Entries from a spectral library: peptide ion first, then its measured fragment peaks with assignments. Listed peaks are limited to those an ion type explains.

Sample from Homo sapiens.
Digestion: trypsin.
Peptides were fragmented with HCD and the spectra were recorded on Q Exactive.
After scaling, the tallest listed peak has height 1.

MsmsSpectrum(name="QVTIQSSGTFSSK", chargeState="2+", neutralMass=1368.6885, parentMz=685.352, m_z=[101.07,120.08,129.10,147.11,200.14,210.12,211.11,228.13,234.14,311.17,312.15,321.17,329.18,424.25,425.24,468.24,676.34,713.34,800.37,910.42,911.40,928.43,1041.50,1125.53,1142.55], rel=[0.10,0.11,0.35,0.11,0.82,0.06,0.07,0.45,0.11,0.25,0.22,0.24,0.24,0.07,0.09,0.07,1.00,0.27,0.92,0.10,0.42,0.72,0.31,0.07,0.93], annotation=["a(1)","Imm-F","y(1)-H2O","y(1)","a(2)","b(2)-H2O","b(2)-NH3","b(2)","y(2)","b(3)-H2O","b(3)-NH3","y(3)","b(3)","b(4)-H2O","b(4)-NH3","y(4)","precursor-H2O²⁺","y(7)","y(8)","y(9)-H2O","y(9)-NH3","y(9)","y(10)","y(11)-NH3","y(11)"])
Est. probability: 0.99

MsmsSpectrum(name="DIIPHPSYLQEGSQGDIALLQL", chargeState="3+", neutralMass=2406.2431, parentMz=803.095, m_z=[101.07,102.06,132.10,136.08,201.12,229.12,242.15,243.13,260.16,286.14,300.16,301.11,342.20,355.23,356.22,357.18,373.24,413.24,647.32,695.35,774.37,811.90,812.40,860.40,860.90,869.41,916.95,923.47,925.95,926.45,952.46,961.47,1009.49,1018.01,1036.56,1065.53,1164.60,1293.65], rel=[0.24,0.06,0.19,0.07,0.32,0.43,1.00,0.49,0.50,0.06,0.08,0.05,0.12,0.06,0.11,0.08,0.13,0.06,0.06,0.09,0.06,0.09,0.10,0.06,0.11,0.26,0.09,0.13,0.10,0.18,0.26,0.42,0.15,0.17,0.30,0.07,0.23,0.16], annotation=["Imm-Q","Imm-E","y(1)","Imm-Y","a(2)","b(2)","y(2)-H2O","y(2)-NH3","y(2)","GDI internal","DIA internal","QGD internal","b(3)","y(3)-H2O","y(3)-NH3","GDIA internal","y(3)","DIAL internal","b(11)²⁺","PHPSYL internal","b(14)-H2O²⁺","b(15)²⁺","b(15)²⁺ M+1","b(16)-H2O²⁺","b(16)-NH3²⁺","b(16)²⁺","b(17)-H2O²⁺","b(8)","b(17)²⁺","b(17)²⁺ M+1","b(18)-H2O²⁺","b(18)²⁺","b(19)-NH3²⁺","b(19)²⁺","b(9)","b(20)-H2O²⁺","b(10)","b(11)"])
Est. probability: 0.99